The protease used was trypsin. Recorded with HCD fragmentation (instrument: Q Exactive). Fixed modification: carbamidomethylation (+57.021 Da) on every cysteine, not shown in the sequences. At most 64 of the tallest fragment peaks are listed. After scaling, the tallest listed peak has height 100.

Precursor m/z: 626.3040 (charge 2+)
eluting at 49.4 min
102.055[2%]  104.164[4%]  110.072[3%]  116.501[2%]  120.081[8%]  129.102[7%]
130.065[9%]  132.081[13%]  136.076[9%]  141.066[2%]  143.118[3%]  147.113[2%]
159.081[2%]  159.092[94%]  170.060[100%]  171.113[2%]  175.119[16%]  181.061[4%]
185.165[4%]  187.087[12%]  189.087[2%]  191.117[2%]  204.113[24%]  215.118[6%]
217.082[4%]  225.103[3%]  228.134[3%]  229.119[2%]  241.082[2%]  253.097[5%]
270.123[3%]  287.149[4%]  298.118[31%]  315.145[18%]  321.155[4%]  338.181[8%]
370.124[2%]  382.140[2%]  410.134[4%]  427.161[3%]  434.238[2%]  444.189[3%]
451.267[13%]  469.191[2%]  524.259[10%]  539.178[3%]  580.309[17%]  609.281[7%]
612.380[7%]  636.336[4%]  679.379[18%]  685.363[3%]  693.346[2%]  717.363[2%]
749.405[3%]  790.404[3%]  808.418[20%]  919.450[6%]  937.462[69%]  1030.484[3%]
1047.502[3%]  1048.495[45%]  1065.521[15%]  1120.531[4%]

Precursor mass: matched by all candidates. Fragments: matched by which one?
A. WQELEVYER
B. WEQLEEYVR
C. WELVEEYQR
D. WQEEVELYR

Select D (WQEEVELYR).

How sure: confident, 99%
Matched peaks: 175.119: y1 | 338.181: y2 | 451.267: y3 | 580.309: y4 | 679.379: y5 | 808.418: y6 | 937.462: y7 | 1065.521: y8 | 315.145: b2 | 444.189: b3 | 321.155: y2-NH3 | 434.238: y3-NH3 | 790.404: y6-H2O | 919.450: y7-H2O | 1047.502: y8-H2O | 1048.495: y8-NH3 | 524.259: y8-H2O²⁺ | 298.118: b2-NH3 | 427.161: b3-NH3 | 287.149: a2 | 229.119: internal EV | 102.055: E immonium | 136.076: Y immonium | 159.092: W immonium